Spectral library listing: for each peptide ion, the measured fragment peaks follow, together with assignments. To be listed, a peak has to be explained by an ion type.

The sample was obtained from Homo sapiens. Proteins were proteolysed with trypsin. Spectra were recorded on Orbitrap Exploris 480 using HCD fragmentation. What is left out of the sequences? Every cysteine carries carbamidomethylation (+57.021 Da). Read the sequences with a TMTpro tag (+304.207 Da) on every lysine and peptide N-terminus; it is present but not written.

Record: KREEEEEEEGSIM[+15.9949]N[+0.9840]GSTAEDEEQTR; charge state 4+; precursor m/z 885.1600
145.061 = 451 <internal GS>
173.092 = 411 <internal TA>
175.119 = 1094 <y1>
276.166 = 481 <y2>
404.224 = 1050 <y3>
533.267 = 1088 <y4>
556.627 = 529 <b8^3>
576.354 = 469 <b4^2>
599.642 = 811 <b9^3>
618.649 = 2245 <b10^3>
640.875 = 433 <b5^2>
647.660 = 2861 <b11^3>
662.309 = 2468 <y5>
685.356 = 477 <b12^3>
705.397 = 579 <b6^2>
710.794 = 452 <y13-CH4SO^2>
734.365 = 597 <b13^3>
742.794 = 458 <y13^2>
769.917 = 1020 <b7^2>
772.709 = 404 <b14^3>
777.336 = 3584 <y6>
834.438 = 1954 <b8^2>
888.366 = 645 <y7-H2O>
898.959 = 2788 <b9^2>
906.377 = 3921 <y7>
927.470 = 4236 <b10^2>
961.981 = 6914 <b11-H2O^2>
970.986 = 10000 <b11^2>
977.415 = 4512 <y8>
1018.524 = 1638 <b12-H2O^2>
1027.528 = 2083 <b12^2>
1078.462 = 2341 <y9>
1101.046 = 903 <b13^2>
1165.494 = 2048 <y10>
1204.504 = 408 <y11-H2O>
1222.515 = 2301 <y11>
1319.531 = 575 <y12-H2O>
1337.543 = 3345 <y12>
1420.580 = 1018 <y13-CH4SO>
1484.582 = 601 <y13>
Probability correct: 0.99

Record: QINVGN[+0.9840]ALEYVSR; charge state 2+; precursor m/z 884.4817
136.075 = 2973 <immonium Y>
158.092 = 902 <y1-NH3>
175.118 = 4634 <y1>
245.124 = 994 <y2-NH3>
262.150 = 936 <y2>
305.214 = 3909 <tag ion>
405.277 = 1609 <a1>
433.272 = 7559 <b1>
518.362 = 600 <a2>
524.281 = 3234 <y4>
546.356 = 2407 <b2>
632.402 = 656 <a3>
653.323 = 549 <y5>
660.398 = 3993 <b3>
731.474 = 556 <a4>
759.466 = 1334 <b4>
837.445 = 10000 <y7>
875.974 = 694 <precursor-NH3^2>
931.514 = 1953 <b6>
952.472 = 629 <y8>
1002.554 = 1683 <b7>
1009.494 = 2464 <y9>
1010.495 = 2567 <y9 13C>
1108.562 = 1039 <y10>
1222.606 = 1518 <y11>
1244.681 = 1360 <b9>
1335.687 = 1286 <y12>
Probability correct: 0.99